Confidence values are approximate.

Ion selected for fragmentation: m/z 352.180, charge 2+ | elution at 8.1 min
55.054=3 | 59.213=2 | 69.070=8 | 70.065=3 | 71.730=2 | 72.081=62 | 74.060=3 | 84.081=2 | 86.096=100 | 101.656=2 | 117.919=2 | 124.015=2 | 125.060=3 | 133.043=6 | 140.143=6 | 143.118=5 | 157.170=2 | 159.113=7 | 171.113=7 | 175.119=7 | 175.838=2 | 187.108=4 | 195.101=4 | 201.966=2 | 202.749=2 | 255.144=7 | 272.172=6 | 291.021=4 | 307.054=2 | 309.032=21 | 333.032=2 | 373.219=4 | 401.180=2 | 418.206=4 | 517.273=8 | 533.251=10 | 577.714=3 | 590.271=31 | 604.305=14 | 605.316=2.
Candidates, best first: {"LGGGPM(ox)R": 0.45, "LGM(ox)PGGR": 0.15, "something else": 0.40}
Another sequence also explains some of the peaks.
Precursor neutral mass: 702.345 Da
Peak identities under the best match: 70.07 -> immonium P, 86.10 -> immonium L/I, 143.12 -> a_2, 171.11 -> b_2, 175.12 -> y_1, 533.25 -> y_5, 590.27 -> y_6

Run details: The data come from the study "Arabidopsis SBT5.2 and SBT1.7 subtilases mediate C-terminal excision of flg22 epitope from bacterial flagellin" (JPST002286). Sample details: organism: Arabidopsis thaliana; strain: Columbia; material: native 2D gel piece of submerged culture medium; genotype: wild type; medium: B5 liquid medium with 1% sucrose; extract: in-gel Lys-C/trypsin digest; in-gel activity: highest active spot. Proteolysis was carried out with trypsin. Fragment spectra were generated by HCD and measured on Q Exactive.